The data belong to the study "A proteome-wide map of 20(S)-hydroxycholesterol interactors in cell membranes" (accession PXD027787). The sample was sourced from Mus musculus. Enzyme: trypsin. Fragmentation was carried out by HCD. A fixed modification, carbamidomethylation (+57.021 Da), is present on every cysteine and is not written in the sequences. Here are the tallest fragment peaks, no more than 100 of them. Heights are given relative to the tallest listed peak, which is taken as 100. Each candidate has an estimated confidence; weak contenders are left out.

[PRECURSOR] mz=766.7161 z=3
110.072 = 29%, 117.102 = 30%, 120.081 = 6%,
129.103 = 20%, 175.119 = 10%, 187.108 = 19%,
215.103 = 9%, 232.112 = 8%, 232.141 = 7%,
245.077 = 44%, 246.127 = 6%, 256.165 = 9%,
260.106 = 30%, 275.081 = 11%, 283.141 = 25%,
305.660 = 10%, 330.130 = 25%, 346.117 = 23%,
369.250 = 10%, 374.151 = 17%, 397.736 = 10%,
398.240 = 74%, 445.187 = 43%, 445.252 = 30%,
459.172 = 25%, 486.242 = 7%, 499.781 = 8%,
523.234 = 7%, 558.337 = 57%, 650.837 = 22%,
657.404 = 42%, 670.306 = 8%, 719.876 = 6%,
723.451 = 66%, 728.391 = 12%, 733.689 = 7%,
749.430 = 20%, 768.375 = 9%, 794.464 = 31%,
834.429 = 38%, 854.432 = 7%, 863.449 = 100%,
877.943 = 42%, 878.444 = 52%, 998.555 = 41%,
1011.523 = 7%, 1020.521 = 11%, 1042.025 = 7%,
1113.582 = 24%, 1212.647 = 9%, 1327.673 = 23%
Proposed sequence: VCNAVSPDKDVDGFHVINVGR
Estimated confidence: high, 99%
PTMs: only the fixed ones | Theoretical neutral mass: 2297.1223 Da | Share of listed intensity explained: 57% | Bond coverage: 17 of 20 | Organism: Mus musculus | Precursor neutral mass: 2297.126 Da
Annotated peaks: imm. H 110.072 | imm. F 120.081 | y1 175.119 | VS internal 187.108 | DV internal 215.103 | a2 232.112 | y2 232.141 | b2 260.106 | CN internal 275.081 | DVD internal 330.130 | CNA internal 346.117 | b3 374.151 | y7^2+ 397.736 | b4 445.187 | y4 445.252 | y9^2+ 499.781 | y5 558.337 | y6 657.404 | b13-H2O^2+ 670.306 | y13-NH3^2+ 719.876 | y13^2+ 728.391 | y20^3+ 733.689 | y7 794.464 | y15^2+ 834.429 | y16^2+ 877.943 | y16^2+ isotope 878.444 | y9 998.555 | y10 1113.582 | y11 1212.647 | y12 1327.673